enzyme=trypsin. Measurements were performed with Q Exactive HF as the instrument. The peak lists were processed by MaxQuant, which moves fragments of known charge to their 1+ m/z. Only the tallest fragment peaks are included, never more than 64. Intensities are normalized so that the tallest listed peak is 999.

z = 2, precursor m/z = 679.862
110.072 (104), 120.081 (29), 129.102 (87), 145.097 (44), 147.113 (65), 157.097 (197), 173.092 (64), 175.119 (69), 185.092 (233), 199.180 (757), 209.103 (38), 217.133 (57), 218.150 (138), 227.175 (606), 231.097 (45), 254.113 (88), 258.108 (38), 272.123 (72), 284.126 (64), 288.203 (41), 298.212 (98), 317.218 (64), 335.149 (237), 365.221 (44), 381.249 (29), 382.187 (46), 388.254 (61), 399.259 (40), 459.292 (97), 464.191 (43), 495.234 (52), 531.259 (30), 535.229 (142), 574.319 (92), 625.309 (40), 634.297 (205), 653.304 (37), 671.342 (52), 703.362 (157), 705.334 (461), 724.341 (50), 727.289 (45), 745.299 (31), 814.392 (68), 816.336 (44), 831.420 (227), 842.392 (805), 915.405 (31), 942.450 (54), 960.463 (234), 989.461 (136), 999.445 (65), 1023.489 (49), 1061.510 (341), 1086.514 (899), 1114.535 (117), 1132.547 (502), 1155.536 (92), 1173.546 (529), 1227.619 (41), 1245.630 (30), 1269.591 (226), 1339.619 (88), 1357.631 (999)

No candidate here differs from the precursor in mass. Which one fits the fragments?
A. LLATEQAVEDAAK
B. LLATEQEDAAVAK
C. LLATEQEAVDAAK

The answer is B. Counting the matched b and y ions gives 12 for A, 16 for B and 13 for C.

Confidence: confident
Peaks accounted for: y1-H2O = 129.102 | y1 = 147.113 | a2 = 199.180 | y2 = 218.150 | b2 = 227.175 | internal DAA = 258.108 | b3 = 298.212 | y3 = 317.218 | b4-H2O = 381.249 | y4 = 388.254 | b4 = 399.259 | y5 = 459.292 | y10^2+ = 531.259 | y6 = 574.319 | prec-NH3^2+ = 671.342 | y7 = 703.362 | y8-NH3 = 814.392 | y8 = 831.420 | y9-H2O = 942.450 | y9 = 960.463 | y10 = 1061.510 | y11-H2O = 1114.535 | y11 = 1132.547 | y12-H2O = 1227.619 | y12 = 1245.630